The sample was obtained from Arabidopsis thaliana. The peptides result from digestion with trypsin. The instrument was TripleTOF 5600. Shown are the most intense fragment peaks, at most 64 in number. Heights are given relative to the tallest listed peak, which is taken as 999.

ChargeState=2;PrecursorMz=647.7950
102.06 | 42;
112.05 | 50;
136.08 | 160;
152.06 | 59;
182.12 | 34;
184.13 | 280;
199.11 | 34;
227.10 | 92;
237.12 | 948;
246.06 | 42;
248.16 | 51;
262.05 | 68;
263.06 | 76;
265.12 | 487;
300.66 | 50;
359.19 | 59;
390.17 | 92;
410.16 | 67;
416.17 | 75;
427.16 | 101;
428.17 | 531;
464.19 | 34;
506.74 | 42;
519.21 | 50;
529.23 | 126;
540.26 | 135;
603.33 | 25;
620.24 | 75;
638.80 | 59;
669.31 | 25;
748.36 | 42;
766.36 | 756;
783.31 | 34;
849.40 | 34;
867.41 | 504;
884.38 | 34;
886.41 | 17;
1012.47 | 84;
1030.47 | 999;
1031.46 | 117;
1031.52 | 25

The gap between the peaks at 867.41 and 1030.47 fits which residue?
The residue matching the gap of 163.06 is tyrosine (Y), residue mass 163.06.

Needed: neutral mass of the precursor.
The neutral mass is 1293.575 Da, from (m/z − 1.00728) × 2.

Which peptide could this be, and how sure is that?
TYYTPEYETK
Confidence: near certain, 99%

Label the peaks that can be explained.
y8 at 1030.47, a2 at 237.12, y6 at 766.36, y7 at 867.41, b2 at 265.12, immonium Y at 136.08, y4 at 540.26, b4 at 529.23, internal PE at 227.10, internal PEY at 390.17, y8-H2O at 1012.47, y3-H2O at 359.19, precursor-H2O²⁺ at 638.80, y2 at 248.16, internal PEYE at 519.21, immonium E at 102.06, y8-H2O²⁺ at 506.74, y6-H2O at 748.36, internal TP at 199.11, y7-H2O at 849.40, y5 at 669.31

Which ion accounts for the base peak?
The ion at m/z 1030.47 is y8, corresponding to the last 8 residues (YTPEYETK), charge 1+.

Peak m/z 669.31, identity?
It is y5 at m/z 669.31: the last 5 residues (EYETK), charge 1+.

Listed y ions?
y2, y4, y5, y6, y7 and y8.